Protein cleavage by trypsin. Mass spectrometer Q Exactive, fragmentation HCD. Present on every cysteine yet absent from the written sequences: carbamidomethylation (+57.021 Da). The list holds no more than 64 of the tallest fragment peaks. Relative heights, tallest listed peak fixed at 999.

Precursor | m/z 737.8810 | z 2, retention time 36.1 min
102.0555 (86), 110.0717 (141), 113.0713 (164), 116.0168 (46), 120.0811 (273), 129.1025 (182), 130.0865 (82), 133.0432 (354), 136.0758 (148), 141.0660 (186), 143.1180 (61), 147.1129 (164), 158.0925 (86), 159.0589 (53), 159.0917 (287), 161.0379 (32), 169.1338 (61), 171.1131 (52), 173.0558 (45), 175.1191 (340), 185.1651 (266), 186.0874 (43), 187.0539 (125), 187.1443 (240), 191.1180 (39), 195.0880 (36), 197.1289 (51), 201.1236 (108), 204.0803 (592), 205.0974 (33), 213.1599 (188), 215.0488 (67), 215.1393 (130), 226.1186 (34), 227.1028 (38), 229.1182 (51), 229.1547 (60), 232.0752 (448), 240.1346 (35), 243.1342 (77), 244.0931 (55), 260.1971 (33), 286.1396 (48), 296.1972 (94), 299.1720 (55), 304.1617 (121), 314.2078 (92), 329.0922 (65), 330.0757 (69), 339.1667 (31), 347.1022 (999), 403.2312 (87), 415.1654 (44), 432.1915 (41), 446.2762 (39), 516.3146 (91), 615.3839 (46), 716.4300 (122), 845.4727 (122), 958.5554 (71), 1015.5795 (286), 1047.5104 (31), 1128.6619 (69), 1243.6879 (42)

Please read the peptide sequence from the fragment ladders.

In neutral form, the 2+ precursor at m/z 737.8810 has a mass of 1473.747 Da.

y ladder, starting at 19.018 for water plus a proton, read from the C-terminus:
y1 175.1191: +156.1013 = R
y2 304.1617: +129.0426 = E
y3 403.2312: +99.0695 = V
y4 516.3146: +113.0834 = L/I
y5 615.3839: +99.0693 = V
y6 716.4300: +101.0461 = T
y7 845.4727: +129.0427 = E
y8 958.5554: +113.0827 = L/I
y9 1015.5795: +57.0241 = G
y10 1128.6619: +113.0824 = L/I
y11 1243.6879: +115.0260 = D
Delta mass, final y ion to intact peptide (MH+): 231.07 = tentatively A + C(+57.02), order unknown

b series, read from the N-terminus, beginning at a proton (1.007):
b2 232.0752: +231.0679 = tentatively A + C(+57.02), order unknown
b3 347.1022: +115.0270 = D

Putting the steps together: [231.0679]DLGLETVLVER. This is not a full sequence. L stands for leucine or isoleucine, which have the same mass.

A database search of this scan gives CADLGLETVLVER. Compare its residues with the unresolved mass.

231.0679 = C[Carbamidomethyl]A (calculated 231.068)
The peptide's calculated mass is 1473.750 Da.

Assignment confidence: 99%
Peak annotations: 175.1191 -> y(1); 304.1617 -> y(2); 403.2312 -> y(3); 516.3146 -> y(4); 615.3839 -> y(5); 716.4300 -> y(6); 845.4727 -> y(7); 958.5554 -> y(8); 1015.5795 -> y(9); 1128.6619 -> y(10); 1243.6879 -> y(11); 232.0752 -> b(2); 347.1022 -> b(3); 158.0925 -> y(1)-NH3; 329.0922 -> b(3)-H2O; 133.0432 -> a(1); 204.0803 -> a(2); 143.1180 -> LG-CO internal; 171.1131 -> LG internal; 185.1651 -> VL-CO internal; 201.1236 -> TV internal; 213.1599 -> VL internal; 215.1393 -> LE-CO internal; 229.1182 -> DL internal; 243.1342 -> LE internal; 286.1396 -> DLG internal; 296.1972 -> TVL-H2O internal; 314.2078 -> TVL internal; 102.0555 -> imm E